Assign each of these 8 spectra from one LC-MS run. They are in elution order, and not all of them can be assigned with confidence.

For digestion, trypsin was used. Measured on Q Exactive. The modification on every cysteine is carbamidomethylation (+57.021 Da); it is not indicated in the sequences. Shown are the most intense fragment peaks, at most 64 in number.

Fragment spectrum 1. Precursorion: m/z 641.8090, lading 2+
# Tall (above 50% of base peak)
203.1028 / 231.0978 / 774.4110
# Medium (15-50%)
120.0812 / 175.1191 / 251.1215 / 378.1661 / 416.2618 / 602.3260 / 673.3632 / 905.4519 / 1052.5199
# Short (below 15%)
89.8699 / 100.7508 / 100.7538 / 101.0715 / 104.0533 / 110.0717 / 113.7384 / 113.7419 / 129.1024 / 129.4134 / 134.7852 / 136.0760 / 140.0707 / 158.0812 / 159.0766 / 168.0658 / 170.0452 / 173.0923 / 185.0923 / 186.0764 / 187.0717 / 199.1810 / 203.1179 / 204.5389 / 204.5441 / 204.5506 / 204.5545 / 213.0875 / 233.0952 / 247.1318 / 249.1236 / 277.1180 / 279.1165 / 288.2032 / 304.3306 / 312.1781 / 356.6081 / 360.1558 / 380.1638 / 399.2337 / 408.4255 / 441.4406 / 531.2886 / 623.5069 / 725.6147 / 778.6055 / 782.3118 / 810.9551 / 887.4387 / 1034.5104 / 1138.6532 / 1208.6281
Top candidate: TEFMTAADQLR
Estimated confidence: 0.75
Annotated peaks:
y1 175.1191
y2 288.2032
y3 416.2618
y4 531.2886
y5 602.3260
y6 673.3632
y7 774.4110
y8 905.4519
y9 1052.5199
b2 231.0978
b3 378.1661
y3-17 399.2337
y8-18 887.4387
y9-18 1034.5104
b2-18 213.0875
b3-18 360.1558
a2 203.1028
internal AD-28 159.0766
internal TA 173.0923
internal AD 187.0717
internal MT 233.0952
internal EF-28 249.1236
internal FM-28 251.1215
internal EF 277.1180
internal FM 279.1165
internal FMT 380.1638
imm(Q) 101.0715
imm(M) 104.0533
imm(F) 120.0812

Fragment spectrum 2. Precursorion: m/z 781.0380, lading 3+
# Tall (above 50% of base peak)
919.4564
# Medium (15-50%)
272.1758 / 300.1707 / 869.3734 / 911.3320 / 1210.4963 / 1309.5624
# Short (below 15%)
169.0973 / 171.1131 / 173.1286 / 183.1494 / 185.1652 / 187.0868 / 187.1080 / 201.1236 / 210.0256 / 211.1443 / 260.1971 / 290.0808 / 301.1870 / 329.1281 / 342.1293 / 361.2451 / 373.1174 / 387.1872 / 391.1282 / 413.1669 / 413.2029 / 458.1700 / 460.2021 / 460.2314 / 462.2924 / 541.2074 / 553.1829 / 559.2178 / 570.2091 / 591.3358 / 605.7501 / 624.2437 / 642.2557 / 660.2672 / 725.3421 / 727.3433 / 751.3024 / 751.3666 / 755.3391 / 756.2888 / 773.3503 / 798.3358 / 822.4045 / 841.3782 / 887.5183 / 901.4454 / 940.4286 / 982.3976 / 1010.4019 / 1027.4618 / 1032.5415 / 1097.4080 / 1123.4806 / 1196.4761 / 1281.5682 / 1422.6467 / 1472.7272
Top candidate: LWCNSHAPEDVLPACQ[Deamidated]TTLK
Estimated confidence: 0.99
Chemical formula: C101H157N27O33S2; Monoisotopic mass: 2340.0879 Da; Bonds covered: 13 of 19
Annotated peaks:
y2 260.1971
y3 361.2451
y4 462.2924
y5 591.3358
y6 751.3666
y7 822.4045
y8 919.4564
y8(2+) 460.2314
y9 1032.5415
y13 1472.7272
b2 300.1707
b3 460.2021
b6 798.3358
b7 869.3734
b10 1210.4963
b10(2+) 605.7501
b11 1309.5624
b12 1422.6467
y8-18 901.4454
a2 272.1758
a7 841.3782
a11 1281.5682
internal AP 169.0973
internal LP-28 183.1494
internal LP 211.1443
internal CQ[Deamidated] 290.0808
internal PAC 329.1281
internal PED 342.1293
internal CQ[Deamidated]T-18 373.1174
internal CQ[Deamidated]T 391.1282
internal APED 413.1669
internal PACQ[Deamidated] 458.1700
internal PACQ[Deamidated]T 559.2178
internal PACQ[Deamidated]TT 660.2672

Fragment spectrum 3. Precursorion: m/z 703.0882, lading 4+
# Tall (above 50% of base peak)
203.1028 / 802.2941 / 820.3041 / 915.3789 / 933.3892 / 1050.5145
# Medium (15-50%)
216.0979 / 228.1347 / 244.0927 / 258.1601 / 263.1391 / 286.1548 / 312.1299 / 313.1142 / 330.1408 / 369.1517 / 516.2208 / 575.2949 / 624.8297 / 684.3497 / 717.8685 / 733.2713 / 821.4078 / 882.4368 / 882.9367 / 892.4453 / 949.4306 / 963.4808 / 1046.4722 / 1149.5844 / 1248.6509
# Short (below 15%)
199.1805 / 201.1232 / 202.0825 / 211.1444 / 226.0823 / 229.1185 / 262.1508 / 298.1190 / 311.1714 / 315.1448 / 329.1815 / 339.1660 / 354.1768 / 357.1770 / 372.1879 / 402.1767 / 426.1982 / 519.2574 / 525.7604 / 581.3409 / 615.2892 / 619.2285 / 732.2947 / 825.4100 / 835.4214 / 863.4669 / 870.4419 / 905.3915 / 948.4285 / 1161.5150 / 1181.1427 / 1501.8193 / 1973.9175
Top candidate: none found

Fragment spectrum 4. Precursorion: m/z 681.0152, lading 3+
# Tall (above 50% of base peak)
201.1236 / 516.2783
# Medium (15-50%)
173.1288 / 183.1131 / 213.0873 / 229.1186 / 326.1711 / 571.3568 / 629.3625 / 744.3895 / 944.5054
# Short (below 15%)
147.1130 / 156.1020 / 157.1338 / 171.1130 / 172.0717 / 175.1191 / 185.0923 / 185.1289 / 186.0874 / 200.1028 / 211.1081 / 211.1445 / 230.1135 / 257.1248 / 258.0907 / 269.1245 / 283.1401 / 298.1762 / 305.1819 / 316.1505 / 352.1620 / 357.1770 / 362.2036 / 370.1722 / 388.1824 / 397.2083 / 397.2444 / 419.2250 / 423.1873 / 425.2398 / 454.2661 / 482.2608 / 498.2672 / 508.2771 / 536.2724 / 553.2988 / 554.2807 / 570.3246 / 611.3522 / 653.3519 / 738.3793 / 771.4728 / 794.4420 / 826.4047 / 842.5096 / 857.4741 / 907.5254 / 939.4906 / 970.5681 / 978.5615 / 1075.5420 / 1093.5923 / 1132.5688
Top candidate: EVPEVVGAQGMSIDLPGGGTK
Estimated confidence: 0.75
Annotated peaks:
y1 147.1130
y3 305.1819
y4 362.2036
y5 419.2250
y6 516.2783
y7 629.3625
y8 744.3895
y9 857.4741
y10 944.5054
y11 1075.5420
y12 1132.5688
b2 229.1186
b3 326.1711
b5 554.2807
b6 653.3519
y6-18 498.2672
y7-18 611.3522
b2-18 211.1081
b5-18 536.2724
a2 201.1236
a3 298.1762
internal GGG 172.0717
internal QG 186.0874
internal AQ 200.1028
internal LP 211.1445
internal GAQ 257.1248
internal PGGG 269.1245
internal SID 316.1505
internal PGGGT 370.1722
internal VPEV 425.2398
internal PEVVG 482.2608
internal PEVVGA 553.2988

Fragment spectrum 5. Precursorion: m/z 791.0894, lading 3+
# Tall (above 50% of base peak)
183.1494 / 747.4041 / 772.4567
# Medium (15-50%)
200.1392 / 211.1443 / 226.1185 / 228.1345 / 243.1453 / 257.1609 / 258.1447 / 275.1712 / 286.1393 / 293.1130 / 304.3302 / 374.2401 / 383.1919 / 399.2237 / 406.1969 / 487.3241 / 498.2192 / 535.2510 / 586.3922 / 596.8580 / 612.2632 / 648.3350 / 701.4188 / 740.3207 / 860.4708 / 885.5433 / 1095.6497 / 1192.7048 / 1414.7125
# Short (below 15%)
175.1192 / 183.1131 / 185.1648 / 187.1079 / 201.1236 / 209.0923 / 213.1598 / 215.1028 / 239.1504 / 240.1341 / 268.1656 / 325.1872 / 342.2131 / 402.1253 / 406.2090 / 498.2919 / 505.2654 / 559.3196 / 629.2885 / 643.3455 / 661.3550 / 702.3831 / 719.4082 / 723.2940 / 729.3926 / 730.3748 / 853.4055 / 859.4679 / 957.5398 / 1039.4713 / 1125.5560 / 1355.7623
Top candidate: NKYELVPIGDN[Deamidated]NQIADVLVQK
Estimated confidence: 0.50
Other contenders: NKYELVPIGDNN[Deamidated]QIADVLVQK, 0.35; NKYELVPIGDNNQ[Deamidated]IADVLVQK, 0.05
Annotated peaks under the best match:
y2 275.1712
y3 374.2401
y4 487.3241
y5 586.3922
y6 701.4188
y7 772.4567
y8 885.5433
y13 1414.7125
b2 243.1453
b3 406.2090
b4 535.2510
b5 648.3350
b6 747.4041
b8 957.5398
y2-18 257.1609
y2-17 258.1447
b2-17 226.1185
b6-18 729.3926
b6-17 730.3748
a6 719.4082
internal PI-28 183.1494
internal LV-28 185.1648
internal DV-28 187.1079
internal VQ-28 200.1392
internal PI 211.1443
internal LV 213.1598
internal DV 215.1028
internal VQ 228.1345
internal PIG 268.1656
internal IGD 286.1393
internal YE 293.1130
internal PIGD 383.1919
internal IADV 399.2237
internal GDN[Deamidated]N 402.1253
internal YEL 406.1969
internal PIGDN[Deamidated] 498.2192
internal YELV 505.2654
internal PIGDN[Deamidated]N 612.2632

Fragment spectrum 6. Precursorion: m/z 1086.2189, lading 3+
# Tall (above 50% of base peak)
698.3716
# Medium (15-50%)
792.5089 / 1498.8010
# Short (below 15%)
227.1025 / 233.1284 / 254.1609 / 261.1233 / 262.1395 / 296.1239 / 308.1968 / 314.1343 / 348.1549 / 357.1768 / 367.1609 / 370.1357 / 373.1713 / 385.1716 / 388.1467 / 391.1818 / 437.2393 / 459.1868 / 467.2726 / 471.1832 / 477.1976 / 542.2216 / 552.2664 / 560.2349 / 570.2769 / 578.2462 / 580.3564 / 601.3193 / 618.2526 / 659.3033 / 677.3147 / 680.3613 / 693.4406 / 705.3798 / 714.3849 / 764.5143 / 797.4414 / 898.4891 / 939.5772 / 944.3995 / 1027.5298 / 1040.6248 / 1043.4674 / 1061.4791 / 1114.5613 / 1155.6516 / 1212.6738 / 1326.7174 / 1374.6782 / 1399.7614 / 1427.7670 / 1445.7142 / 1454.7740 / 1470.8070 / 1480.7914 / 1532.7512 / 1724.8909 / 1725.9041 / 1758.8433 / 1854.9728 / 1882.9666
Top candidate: no reliable match

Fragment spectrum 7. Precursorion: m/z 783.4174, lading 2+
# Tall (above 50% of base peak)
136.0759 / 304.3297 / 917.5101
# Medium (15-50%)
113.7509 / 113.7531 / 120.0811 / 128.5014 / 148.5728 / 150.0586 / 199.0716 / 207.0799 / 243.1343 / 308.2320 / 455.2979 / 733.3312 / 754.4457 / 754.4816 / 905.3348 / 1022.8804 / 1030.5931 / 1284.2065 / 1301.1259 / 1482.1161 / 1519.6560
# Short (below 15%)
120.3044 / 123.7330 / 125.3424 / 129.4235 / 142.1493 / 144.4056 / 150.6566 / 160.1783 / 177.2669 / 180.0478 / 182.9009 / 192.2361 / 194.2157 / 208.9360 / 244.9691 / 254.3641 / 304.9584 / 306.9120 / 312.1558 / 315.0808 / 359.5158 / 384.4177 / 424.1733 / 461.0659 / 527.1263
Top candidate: KGVAVIADYLESLGM
Estimated confidence: 0.85
Chemical formula: C70H116N16O22S; Monoisotopic mass: 1564.8171 Da; Bonds covered: 6 of 14
Annotated peaks:
y1 150.0586
y2 207.0799
b5 455.2979
b8 754.4457
b9 917.5101
b10 1030.5931
imm(Y) 136.0759

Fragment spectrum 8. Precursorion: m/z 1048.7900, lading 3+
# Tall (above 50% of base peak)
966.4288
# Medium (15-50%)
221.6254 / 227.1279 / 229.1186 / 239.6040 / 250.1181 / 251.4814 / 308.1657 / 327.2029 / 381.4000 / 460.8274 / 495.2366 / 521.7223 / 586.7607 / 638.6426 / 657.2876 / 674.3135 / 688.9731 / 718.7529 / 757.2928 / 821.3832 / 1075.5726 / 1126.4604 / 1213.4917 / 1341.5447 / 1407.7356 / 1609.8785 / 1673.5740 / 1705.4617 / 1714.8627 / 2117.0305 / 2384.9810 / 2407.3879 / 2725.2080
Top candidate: DLGFCDFDDLYQTVLQSCPIGCGFCR via the M+1 peak
Estimated confidence: 0.60
Annotated peaks:
y8 966.4288
y9 1126.4604
y10 1213.4917
y11 1341.5447
b2 229.1186